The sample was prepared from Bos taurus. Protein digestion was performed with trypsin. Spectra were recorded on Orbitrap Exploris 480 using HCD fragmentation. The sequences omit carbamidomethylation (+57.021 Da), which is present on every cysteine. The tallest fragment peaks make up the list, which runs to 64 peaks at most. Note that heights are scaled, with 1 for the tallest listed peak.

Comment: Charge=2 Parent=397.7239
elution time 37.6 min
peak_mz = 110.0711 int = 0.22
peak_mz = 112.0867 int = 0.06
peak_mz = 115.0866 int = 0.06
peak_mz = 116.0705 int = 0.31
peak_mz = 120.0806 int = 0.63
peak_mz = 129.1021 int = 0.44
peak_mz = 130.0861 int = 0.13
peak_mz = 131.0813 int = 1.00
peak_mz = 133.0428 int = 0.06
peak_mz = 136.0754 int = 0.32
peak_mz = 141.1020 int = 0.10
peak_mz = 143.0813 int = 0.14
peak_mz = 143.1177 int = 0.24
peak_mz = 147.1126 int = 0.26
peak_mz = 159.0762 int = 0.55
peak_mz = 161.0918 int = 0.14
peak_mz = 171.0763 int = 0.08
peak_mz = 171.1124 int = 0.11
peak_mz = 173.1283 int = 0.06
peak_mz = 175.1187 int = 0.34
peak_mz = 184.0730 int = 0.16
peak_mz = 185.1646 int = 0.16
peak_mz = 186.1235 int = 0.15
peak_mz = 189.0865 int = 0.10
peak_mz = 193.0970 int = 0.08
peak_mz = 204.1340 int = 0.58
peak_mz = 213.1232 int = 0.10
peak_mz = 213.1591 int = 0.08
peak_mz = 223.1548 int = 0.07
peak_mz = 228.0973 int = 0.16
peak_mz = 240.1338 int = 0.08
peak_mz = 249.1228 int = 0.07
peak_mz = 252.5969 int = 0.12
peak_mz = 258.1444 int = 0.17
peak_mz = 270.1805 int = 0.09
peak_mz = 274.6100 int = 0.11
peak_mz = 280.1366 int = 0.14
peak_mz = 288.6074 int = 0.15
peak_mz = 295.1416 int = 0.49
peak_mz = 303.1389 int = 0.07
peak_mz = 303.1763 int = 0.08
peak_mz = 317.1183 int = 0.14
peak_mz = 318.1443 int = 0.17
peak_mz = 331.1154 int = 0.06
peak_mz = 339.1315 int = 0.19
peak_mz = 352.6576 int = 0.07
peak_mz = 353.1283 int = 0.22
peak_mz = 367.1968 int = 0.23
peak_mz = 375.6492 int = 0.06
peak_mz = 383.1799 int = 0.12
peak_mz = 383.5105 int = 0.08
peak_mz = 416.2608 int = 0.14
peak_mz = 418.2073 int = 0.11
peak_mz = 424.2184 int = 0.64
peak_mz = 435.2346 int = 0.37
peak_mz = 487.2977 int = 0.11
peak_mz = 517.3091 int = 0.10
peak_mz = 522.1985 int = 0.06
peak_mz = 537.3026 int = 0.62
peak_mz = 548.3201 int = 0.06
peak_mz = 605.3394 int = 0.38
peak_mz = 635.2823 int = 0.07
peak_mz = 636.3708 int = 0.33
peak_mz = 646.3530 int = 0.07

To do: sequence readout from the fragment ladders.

Converting the precursor at m/z 397.7239 (2+) to neutral mass gives 793.433 Da.

y series (read from the C-terminus; start 19.018, water plus a proton):
y1 147.1126: +128.0948 = K
y2 204.1340: +57.0214 = G
y3 367.1968: +163.0628 = Y
y4 424.2184: +57.0216 = G
y5 537.3026: +113.0842 = L/I
y6 636.3708: +99.0682 = V
Subtracting the last y ion from MH+: 158.07 = a gap that may be A + S, or G + T (this step gives no order)

b ions: N-terminus first, starting mass one proton (1.007):
b2 159.0762: +158.0689 = a gap that may be A + S, or G + T (this step gives no order)
b3 258.1444: +99.0682 = V

From these steps alone: (158.0689 Da)VLGYGK. Mass does not tell L from I, so L stands for either.

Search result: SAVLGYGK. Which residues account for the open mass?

The gap of 158.0689 is SA, calculated 158.069.
The peptide's calculated mass is 793.433 Da.

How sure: near certain
Peak identities:
129.10	y_1-18
130.09	y_1-17
131.08	a_2
136.08	immonium Y
147.11	y_1
159.08	b_2
186.12	y_2-18
204.13	y_2
240.13	b_3-18
258.14	b_3
270.18	internal VLG
367.20	y_3
424.22	y_4
537.30	y_5
636.37	y_6